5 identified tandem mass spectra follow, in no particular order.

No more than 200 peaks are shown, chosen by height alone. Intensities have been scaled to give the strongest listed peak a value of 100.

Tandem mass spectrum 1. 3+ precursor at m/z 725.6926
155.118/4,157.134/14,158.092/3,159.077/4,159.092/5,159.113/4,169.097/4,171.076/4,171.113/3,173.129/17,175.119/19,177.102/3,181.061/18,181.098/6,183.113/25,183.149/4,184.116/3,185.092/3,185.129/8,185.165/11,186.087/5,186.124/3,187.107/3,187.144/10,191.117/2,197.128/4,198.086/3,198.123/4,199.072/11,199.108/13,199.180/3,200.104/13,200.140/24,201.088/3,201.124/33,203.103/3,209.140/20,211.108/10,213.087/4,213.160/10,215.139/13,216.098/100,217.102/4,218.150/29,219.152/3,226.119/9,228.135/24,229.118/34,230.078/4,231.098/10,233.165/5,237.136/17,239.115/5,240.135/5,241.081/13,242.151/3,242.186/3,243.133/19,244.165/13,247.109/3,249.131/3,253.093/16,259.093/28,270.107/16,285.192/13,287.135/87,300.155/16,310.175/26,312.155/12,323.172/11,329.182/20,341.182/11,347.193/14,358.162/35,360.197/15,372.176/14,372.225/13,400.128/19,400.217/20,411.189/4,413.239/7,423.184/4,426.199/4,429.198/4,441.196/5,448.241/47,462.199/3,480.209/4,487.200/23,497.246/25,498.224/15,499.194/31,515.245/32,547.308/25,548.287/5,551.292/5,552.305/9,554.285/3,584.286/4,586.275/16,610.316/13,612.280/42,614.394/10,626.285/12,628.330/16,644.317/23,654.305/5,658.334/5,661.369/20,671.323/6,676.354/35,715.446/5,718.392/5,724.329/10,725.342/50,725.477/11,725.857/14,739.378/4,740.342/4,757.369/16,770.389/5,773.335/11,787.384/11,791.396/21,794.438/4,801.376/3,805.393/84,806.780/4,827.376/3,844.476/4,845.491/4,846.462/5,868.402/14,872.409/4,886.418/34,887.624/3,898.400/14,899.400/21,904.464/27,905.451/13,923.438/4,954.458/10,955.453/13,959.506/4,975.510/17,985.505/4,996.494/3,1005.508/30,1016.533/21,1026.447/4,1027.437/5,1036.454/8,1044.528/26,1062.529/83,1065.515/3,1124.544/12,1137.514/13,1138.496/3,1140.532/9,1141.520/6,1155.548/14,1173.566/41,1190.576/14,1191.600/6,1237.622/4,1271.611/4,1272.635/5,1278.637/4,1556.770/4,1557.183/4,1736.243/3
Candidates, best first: {"SQAIDLEEVQGTVEEVTEAK": "99%"}
Mass error: -1.4 ppm
Observed mass: 2174.056 Da
Residues the ladder does not order: A19-K20
Peak labels:
- 157.134: internal-AI-CO
- 158.092: internal-QG-CO
- 159.077: internal-GT
- 185.129: internal-AI
- 186.087: internal-QG
- 198.086: b2-H2O
- 199.072: b2-NH3
- 200.104: internal-QA
- 200.140: y2-H2O
- 201.088: internal-EA
- 201.124: y2-NH3
- 203.103: internal-TE-CO
- 213.087: internal-TE-H2O
- 215.139: internal-LE-CO
- 216.098: b2
- 217.102: b2 13C
- 218.150: y2
- 219.152: y2 13C
- 228.135: internal-VQ
- 229.118: internal-ID
- 231.098: internal-TE
- 241.081: internal-EE-H2O
- 243.133: internal-LE
- 259.093: internal-EE
- 270.107: b3-NH3
- 287.135: b3
- 300.155: internal-AID
- 329.182: y3-H2O
- 347.193: y3
- 358.162: internal-DLE
- 372.176: internal-LEE
- 372.225: a4
- 400.217: b4
- 413.239: internal-AIDL
- 448.241: y4
- 487.200: internal-DLEE
- 498.224: b5-NH3
- 515.245: b5
- 547.308: y5
- 610.316: b6-H2O
- 628.330: b6
- 658.334: y6-H2O
- 676.354: y6
- 740.342: b7-NH3
- 757.369: b7
- 787.384: y7-H2O
- 805.393: y7
- 868.402: b8-H2O
- 886.418: b8
- 904.464: y8
- 1005.508: y9
- 1044.528: y19 2+
- 1062.529: y10
- 1173.566: y11-NH3
- 1190.576: y11
- 1271.611: b12
- 1272.635: y12-NH3

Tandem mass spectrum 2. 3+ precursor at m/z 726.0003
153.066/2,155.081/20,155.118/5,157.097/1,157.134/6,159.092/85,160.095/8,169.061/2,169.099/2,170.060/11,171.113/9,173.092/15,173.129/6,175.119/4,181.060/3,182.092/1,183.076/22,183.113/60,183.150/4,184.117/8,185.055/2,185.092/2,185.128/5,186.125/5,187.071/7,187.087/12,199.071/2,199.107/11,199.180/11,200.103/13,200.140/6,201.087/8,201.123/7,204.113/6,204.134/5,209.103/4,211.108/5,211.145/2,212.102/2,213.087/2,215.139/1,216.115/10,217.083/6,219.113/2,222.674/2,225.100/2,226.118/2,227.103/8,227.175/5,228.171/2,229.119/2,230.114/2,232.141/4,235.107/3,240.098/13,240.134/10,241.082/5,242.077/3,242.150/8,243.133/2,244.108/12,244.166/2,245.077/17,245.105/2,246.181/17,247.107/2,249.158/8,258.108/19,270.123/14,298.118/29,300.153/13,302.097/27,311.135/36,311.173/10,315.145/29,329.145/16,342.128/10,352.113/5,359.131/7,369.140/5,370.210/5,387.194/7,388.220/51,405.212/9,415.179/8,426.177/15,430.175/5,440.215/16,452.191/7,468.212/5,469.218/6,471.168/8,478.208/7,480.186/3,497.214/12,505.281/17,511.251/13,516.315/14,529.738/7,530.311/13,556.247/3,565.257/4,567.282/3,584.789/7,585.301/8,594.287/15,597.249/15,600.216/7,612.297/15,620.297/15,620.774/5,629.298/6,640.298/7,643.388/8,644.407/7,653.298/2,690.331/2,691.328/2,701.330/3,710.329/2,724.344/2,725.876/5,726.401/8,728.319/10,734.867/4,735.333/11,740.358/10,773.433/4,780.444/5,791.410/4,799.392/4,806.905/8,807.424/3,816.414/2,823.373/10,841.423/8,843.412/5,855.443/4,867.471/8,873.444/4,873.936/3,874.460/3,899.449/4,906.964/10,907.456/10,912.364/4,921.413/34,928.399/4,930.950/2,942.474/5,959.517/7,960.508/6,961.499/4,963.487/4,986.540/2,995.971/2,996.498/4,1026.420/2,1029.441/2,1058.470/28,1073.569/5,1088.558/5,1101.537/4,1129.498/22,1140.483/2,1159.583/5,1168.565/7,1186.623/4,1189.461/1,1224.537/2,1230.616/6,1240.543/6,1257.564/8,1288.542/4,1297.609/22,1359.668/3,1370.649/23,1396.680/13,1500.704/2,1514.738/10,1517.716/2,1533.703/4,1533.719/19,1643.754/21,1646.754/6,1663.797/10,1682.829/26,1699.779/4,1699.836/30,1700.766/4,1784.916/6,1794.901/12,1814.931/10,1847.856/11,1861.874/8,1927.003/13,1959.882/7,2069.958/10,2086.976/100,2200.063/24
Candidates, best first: {"EAQWQYLQAHWDDC[Carbamidomethyl]VVK": "99%"}
Mass error: -2.4 ppm
Observed mass: 2174.979 Da
Residues the ladder does not order: E1-A2, W4-Q5, V16-K17
Peak labels:
- 159.092: imm W
- 160.095: imm W 13C
- 173.092: a2
- 173.129: y3 2+
- 183.076: b2-H2O
- 201.087: b2
- 228.171: y2-H2O
- 246.181: y2
- 311.135: b3-H2O
- 329.145: b3
- 405.212: internal-QYL
- 478.208: internal-WQY
- 497.214: b4-H2O
- 505.281: y4
- 529.738: y8 2+
- 556.247: y9-H2O 2+
- 565.257: y9 2+
- 620.774: y10-NH3 2+
- 735.333: y6
- 921.413: y7
- 1058.470: y8
- 1129.498: y9
- 1240.543: y10-NH3
- 1257.564: y10
- 1370.649: y11
- 1533.719: y12
- 1643.754: y13-H2O
- 1847.856: y14

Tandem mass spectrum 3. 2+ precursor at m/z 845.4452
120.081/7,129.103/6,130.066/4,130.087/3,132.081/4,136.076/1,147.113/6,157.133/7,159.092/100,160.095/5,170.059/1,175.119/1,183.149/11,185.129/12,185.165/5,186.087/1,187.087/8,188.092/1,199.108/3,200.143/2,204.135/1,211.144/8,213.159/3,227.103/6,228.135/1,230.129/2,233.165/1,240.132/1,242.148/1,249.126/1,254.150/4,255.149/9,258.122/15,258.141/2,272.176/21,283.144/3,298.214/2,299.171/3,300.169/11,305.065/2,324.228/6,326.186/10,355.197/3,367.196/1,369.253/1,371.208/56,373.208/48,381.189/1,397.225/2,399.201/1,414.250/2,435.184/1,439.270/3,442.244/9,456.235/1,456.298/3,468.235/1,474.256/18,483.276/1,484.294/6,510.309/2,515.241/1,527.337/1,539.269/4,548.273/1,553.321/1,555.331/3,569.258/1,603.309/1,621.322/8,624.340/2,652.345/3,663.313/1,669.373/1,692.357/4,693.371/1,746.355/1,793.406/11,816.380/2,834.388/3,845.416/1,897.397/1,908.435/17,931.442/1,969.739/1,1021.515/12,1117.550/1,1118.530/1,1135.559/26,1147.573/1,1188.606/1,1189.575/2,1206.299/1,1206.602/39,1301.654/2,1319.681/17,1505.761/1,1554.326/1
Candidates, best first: {"IAWLANLDTAFTPEK": "99%"}
Mass error: -0.9 ppm
Protein: Pyruvate kinase (BJF96_g1219, A0A2J8CF38)
Observed mass: 1688.876 Da
Residues the ladder does not order: I1-A2, P13-E14
Peak labels:
- 120.081: imm F
- 129.103: y1-H2O
- 130.087: y1-NH3
- 147.113: y1
- 157.133: a2
- 159.092: imm W
- 160.095: imm W 13C
- 185.129: b2
- 186.087: internal-AN
- 199.108: internal-TP
- 227.103: internal-PE
- 228.135: internal-NL
- 230.129: internal-AW-CO
- 249.126: internal-FT
- 258.122: internal-AW
- 258.141: y2-H2O
- 272.176: internal-WL-CO
- 299.171: internal-LAN
- 300.169: internal-WL
- 355.197: y3-H2O
- 371.208: b3
- 373.208: y3
- 435.184: internal-DTAF
- 442.244: internal-AWLA
- 456.298: a4
- 474.256: y4
- 484.294: b4
- 527.337: a5
- 555.331: b5
- 603.309: y5-H2O
- 621.322: y5
- 652.345: b6-NH3
- 669.373: b6
- 692.357: y6
- 793.406: y7
- 908.435: y8
- 1021.515: y9
- 1117.550: y10-H2O
- 1118.530: y10-NH3
- 1135.559: y10
- 1188.606: y11-H2O
- 1189.575: y11-NH3
- 1206.602: y11
- 1319.681: y12
- 1505.761: y13

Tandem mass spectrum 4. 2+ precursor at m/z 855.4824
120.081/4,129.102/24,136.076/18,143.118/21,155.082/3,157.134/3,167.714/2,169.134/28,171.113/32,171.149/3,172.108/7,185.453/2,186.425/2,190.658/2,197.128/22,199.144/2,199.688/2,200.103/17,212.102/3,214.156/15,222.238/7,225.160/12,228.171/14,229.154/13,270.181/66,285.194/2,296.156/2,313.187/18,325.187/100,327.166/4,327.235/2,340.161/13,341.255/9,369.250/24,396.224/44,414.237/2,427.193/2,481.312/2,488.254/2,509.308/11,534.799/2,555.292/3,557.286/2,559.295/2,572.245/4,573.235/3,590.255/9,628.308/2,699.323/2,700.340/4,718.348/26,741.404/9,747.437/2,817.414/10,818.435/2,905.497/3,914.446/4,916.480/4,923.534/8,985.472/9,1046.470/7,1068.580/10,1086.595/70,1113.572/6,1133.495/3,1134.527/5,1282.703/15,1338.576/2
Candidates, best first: {"AVVVKPNQSYPVQALP": "90%"}
Mass error: -0.6 ppm
Protein: Small secreted protein (BJF96_g6691, A0A2J8D9Z8)
Observed mass: 1708.950 Da
Residues the ladder does not order: A1-V2, K5-S9, P11-V12, Q13-A14, L15-P16
Peak labels:
- 136.076: imm Y
- 143.118: a2
- 171.113: b2
- 229.154: y2
- 270.181: b3
- 313.187: internal-QAL
- 325.187: internal-PVQ
- 340.161: internal-PNQ
- 341.255: a4
- 369.250: b4
- 396.224: internal-PVQA
- 427.193: internal-PNQS
- 509.308: internal-PVQAL
- 534.799: b10-H2O 2+
- 590.255: internal-PNQSY
- 741.404: b14 2+
- 923.534: b9
- 1068.580: b10-H2O
- 1086.595: b10
- 1282.703: b12

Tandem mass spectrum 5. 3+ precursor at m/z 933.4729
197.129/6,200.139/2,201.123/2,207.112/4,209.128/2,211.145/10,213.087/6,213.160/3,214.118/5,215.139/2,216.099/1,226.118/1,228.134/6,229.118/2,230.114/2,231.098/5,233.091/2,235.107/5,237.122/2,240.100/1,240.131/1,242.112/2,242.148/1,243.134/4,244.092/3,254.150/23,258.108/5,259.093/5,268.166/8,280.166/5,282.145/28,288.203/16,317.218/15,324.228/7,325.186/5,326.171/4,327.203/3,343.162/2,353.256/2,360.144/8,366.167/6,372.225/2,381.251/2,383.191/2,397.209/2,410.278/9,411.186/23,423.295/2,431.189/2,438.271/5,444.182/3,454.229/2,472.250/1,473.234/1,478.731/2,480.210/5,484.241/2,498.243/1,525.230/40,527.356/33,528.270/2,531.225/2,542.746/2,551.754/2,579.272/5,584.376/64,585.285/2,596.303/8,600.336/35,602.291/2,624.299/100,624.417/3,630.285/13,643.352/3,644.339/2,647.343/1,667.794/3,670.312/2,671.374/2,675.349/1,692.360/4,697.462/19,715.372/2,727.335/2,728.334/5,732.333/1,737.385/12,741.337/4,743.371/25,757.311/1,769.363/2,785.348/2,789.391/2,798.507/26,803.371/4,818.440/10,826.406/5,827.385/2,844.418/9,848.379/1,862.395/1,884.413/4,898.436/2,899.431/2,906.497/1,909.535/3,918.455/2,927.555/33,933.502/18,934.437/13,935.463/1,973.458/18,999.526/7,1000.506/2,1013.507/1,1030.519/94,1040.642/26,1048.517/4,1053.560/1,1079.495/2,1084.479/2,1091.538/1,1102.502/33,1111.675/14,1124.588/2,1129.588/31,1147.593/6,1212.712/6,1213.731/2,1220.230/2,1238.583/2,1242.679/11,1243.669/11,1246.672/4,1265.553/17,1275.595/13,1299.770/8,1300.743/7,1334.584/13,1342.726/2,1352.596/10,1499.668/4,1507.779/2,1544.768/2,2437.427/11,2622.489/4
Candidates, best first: {"DRGDSVLTEEYSFSTALETIGPLGIK": "99%"}
Mass error: -1.9 ppm
Protein: aromatic-amino-acid transaminase (BJF96_g4713, A0A2J8C4K0)
Observed mass: 2797.397 Da
Residues the ladder does not order: D1-D4, S5-V6, P22-L23, G24-K26
Peak labels:
- 268.166: internal-IGP
- 317.218: y3
- 325.186: internal-GPLG
- 381.251: internal-IGPL
- 444.182: b4
- 527.356: y5
- 542.746: b10-H2O 2+
- 551.754: b10 2+
- 584.376: y6
- 602.291: a6
- 630.285: b6
- 667.794: b12-H2O 2+
- 697.462: y7
- 715.372: a7
- 741.337: b13-H2O 2+
- 743.371: b7
- 785.348: b14-NH3 2+
- 798.507: y8
- 826.406: b8-H2O
- 827.385: b8-NH3
- 844.418: b8
- 909.535: y9-H2O
- 927.555: y9
- 973.458: b9
- 1040.642: y10
- 1084.479: b10-H2O
- 1102.502: b10
- 1111.675: y11
- 1212.712: y12
- 1265.553: b11
- 1299.770: y13
- 1334.584: b12-H2O
- 1352.596: b12
- 1499.668: b13

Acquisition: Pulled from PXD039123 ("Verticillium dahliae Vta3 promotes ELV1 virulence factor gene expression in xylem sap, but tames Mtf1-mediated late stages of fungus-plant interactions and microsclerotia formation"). Sample origin: Verticillium dahliae JR2. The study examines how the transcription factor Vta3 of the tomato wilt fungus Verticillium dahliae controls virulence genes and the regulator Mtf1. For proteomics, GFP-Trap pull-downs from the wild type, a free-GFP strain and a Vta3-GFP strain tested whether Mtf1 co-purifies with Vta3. Cleavage enzyme: trypsin. The mass spectrometer was Q Exactive HF. Where isotope peaks gave a fragment's charge, it was converted to its singly charged m/z.